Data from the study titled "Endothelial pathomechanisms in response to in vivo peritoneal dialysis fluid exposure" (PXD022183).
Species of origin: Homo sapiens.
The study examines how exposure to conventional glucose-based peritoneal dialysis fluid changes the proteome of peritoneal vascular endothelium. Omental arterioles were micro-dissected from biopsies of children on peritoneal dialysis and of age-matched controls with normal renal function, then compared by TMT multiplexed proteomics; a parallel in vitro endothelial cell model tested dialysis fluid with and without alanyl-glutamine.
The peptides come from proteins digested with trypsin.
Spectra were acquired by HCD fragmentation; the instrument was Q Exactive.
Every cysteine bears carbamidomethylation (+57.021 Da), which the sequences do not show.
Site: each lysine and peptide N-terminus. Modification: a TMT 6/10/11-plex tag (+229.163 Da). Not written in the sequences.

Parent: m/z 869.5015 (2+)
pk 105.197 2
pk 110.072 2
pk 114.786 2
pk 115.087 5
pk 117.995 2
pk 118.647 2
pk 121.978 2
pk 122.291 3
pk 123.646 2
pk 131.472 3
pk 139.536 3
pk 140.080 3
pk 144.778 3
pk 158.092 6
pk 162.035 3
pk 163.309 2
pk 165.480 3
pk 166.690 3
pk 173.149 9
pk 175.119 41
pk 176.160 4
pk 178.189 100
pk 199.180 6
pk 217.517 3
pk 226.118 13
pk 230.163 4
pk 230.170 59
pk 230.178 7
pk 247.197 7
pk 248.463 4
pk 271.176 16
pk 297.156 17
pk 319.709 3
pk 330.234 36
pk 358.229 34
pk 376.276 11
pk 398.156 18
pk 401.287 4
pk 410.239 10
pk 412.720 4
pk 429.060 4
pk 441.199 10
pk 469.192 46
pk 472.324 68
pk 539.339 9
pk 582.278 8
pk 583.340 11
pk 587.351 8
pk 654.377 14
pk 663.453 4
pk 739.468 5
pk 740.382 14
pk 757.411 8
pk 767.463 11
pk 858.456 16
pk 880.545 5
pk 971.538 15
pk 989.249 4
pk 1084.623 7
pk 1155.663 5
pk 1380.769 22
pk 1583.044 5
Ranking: {"QPQAIITW(+31.99)YK": "probable"}
Modifications: dioxidation on W8
Precursor error: +1.0 ppm
Bond coverage: 8 of 9
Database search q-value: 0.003
Protein: Basement membrane-specific heparan sulfate proteoglycan core protein (HSPG2, P98160)
Organism: Homo sapiens
Observed mass: 1736.988 Da
Interpreted peaks: intact tag 230.170; internal PQA 297.156; a1 330.234; b1 358.229; y1 376.276; internal PQAI 410.239; y2 539.339; b3 583.340; b4 654.377; a5 739.468; y3-NH3 740.382; y3 757.411; b5 767.463; y4 858.456; b6 880.545; y5 971.538; y6 1084.623; y7 1155.663; y9 1380.769